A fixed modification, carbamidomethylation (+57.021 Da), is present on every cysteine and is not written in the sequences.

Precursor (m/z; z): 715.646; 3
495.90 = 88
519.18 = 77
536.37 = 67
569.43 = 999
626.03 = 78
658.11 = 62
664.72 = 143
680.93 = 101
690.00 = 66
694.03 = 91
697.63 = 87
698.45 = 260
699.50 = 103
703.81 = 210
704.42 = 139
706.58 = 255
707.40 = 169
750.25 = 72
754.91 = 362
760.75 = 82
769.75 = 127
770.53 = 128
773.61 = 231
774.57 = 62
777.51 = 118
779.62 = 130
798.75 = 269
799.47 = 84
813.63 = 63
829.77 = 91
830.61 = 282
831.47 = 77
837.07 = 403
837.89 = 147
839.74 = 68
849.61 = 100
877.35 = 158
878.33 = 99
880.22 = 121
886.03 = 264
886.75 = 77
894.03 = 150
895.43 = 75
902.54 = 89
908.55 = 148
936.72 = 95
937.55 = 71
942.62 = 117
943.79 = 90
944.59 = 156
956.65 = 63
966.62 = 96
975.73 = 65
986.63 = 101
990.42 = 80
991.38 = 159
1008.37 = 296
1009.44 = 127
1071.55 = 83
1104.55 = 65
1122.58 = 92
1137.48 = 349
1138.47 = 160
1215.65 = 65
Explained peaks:
519.18 y4
880.22 y7 +DFV
1137.48 y9 +PC
569.43 y9(2+)
626.03 y10(2+) +L
769.75 y13(2+) +SNS
895.43 b8
1008.37 b9 +L
849.61 b15(2+)
942.62 b16(2+) +W
877.35 b8-H2O
990.42 b9-H2O
495.90 b9-H2O(2+)
878.33 b8-H2O 13C
1009.44 b9 13C
1138.47 y9 13C
Top hit: SEDFQSNSLPCDFVAWDK (0.90)
Mods: only the fixed ones
Calculated monoisotopic mass: 2143.9157 Da
Intensity explained: 32%
Bonds covered: 7 of 17
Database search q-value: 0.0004
Precursor neutral mass: 2143.916 Da

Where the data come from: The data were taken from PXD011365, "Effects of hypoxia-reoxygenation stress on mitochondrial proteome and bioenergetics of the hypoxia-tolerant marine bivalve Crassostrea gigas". Sample source (organism): Magallana gigas. The proteins were cleaved with trypsin. Low-resolution MS/MS; allow 0.5 m/z on fragment masses.